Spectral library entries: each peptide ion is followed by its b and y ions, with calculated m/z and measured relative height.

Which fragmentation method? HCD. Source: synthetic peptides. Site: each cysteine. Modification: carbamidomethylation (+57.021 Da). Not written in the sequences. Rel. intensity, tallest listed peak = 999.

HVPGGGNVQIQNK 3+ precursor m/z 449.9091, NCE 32
131.081 163 y2(2+)
147.113 143 y1
196.108 7 b4(2+)
224.619 46 b5(2+)
237.135 877 b2
251.653 13 y4(2+)
253.130 67 b6(2+)
261.156 520 y2
310.151 52 b7(2+)
315.682 13 y5(2+)
359.685 66 b8(2+)
365.216 13 y6(2+)
389.214 258 y3
391.209 156 b4
423.714 10 b9(2+)
448.230 373 b5
479.259 8 y9(2+)
502.298 645 y4
505.252 419 b6
556.296 17 y11(2+)
619.295 999 b7
630.357 410 y5
718.363 126 b8
729.425 76 y6
846.422 49 b9
1014.533 9 y10

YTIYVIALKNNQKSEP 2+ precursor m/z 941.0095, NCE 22
460.240 27 y4
541.266 27 b4
640.334 46 b5
753.418 33 b6
775.440 43 b13(2+)
818.956 84 b14(2+)
824.455 29 b7
883.478 999 b15(2+)
944.480 47 y8
1057.564 46 y9
1128.601 45 y10
1241.685 41 y11

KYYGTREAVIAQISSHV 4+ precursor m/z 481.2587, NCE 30
118.086 43 y1
215.108 14 y4(2+)
255.145 296 y2
271.650 28 y5(2+)
292.166 32 b2
335.680 12 y6(2+)
342.177 130 y3
371.198 7 y7(2+)
429.209 597 y4
449.725 26 b7(2+)
455.229 12 b3
485.243 236 b8(2+)
534.777 999 b9(2+)
542.293 453 y5
577.314 220 y11(2+)
591.319 605 b10(2+)
626.838 267 b11(2+)
670.352 73 y6
690.867 119 b12(2+)
741.389 50 y7
969.479 35 b8
1068.547 106 b9
1181.631 22 b10